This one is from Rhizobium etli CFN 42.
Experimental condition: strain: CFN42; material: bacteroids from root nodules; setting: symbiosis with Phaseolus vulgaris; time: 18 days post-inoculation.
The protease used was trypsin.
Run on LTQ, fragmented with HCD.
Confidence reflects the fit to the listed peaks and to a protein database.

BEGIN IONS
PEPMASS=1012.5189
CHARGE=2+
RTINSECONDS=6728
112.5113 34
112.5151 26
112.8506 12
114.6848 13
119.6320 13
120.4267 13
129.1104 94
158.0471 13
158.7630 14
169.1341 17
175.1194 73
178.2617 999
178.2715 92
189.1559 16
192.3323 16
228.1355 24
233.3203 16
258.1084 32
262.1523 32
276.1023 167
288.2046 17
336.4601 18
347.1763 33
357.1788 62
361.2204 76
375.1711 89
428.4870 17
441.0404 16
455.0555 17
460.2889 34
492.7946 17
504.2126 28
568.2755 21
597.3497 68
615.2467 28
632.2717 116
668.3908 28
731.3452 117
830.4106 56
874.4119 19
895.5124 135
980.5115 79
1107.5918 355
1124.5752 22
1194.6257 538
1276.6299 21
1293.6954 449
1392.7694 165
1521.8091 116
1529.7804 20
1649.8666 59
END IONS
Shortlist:
#1 GAM(ox)VQEVVSPDNIAHVVSR | very high, 99%
Mods: oxidation on M3
Precursor mass error: +3.7 ppm
Share of listed intensity explained: 64%
Backbone bonds with an ion: 14 of 18
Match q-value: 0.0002
Precursor neutral mass: 2023.023 Da
Annotated peaks:
175.1194  y_1
228.1355  internal VQ
258.1084  internal QE
262.1523  y_2
276.1023  b_3
347.1763  a_4
357.1788  internal VQE
361.2204  y_3
375.1711  b_4
460.2889  y_4
504.2126  internal M(ox)VQE
568.2755  b_6-CH4SO
597.3497  y_5
615.2467  b_6-NH3
632.2717  b_6
668.3908  y_6
731.3452  b_7
830.4106  b_8
895.5124  y_8
1107.5918  y_10
1194.6257  y_11
1293.6954  y_12
1392.7694  y_13
1521.8091  y_14
1649.8666  y_15